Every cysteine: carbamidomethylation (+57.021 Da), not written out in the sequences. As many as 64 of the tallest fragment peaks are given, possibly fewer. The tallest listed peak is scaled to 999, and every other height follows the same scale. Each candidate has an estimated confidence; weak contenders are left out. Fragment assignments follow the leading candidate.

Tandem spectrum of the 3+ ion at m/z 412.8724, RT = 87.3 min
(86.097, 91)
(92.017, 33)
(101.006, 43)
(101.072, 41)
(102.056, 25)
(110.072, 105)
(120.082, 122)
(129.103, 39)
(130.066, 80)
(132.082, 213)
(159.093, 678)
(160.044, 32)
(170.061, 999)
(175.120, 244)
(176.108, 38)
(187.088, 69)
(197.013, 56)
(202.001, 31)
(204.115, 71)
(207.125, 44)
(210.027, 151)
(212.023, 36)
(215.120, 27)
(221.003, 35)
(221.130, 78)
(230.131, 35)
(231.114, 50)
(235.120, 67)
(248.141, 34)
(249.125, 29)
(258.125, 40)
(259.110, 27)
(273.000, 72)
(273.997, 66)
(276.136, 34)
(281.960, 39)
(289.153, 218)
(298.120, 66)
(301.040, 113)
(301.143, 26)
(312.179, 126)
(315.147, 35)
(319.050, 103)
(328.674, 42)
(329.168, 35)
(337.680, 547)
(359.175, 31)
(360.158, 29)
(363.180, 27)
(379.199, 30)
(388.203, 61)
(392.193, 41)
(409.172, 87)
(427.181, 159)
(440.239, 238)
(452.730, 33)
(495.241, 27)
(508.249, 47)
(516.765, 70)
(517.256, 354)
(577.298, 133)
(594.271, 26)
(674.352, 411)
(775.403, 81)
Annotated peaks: immonium Q (101.072); immonium H (110.072); immonium F (120.082); immonium W (159.093); y1 (175.120); int. PH-CO (207.125); int. FT-CO (221.130); int. FT-H2O (231.114); int. PH (235.120); int. QF-CO (248.141); int. FT (249.125); int. QF (276.136); y4 2+ (289.153); b2-NH3 (298.120); y2 (312.179); b2 (315.147); y5-NH3 2+ (329.168); y5 2+ (337.680); int. PHQ (363.180); y6-H2O 2+ (379.199); y6 2+ (388.203); y3 (440.239); y7-H2O 2+ (452.730); y8-H2O 2+ (516.765); y8-NH3 2+ (517.256); y4 (577.298); y5 (674.352); y6 (775.403)
Possible peptides:
* WQFTPHQHR 99%
Molecular formula: C57H77N19O13 | Calculated monoisotopic mass: 1235.5948 Da | Error: +0.4 ppm | Matched intensity: 56% | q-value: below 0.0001 | Observed mass: 1235.595 Da | Order not shown by the fragments: W1-Q2

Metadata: Proteolysis was carried out with trypsin. Acquired on Q Exactive.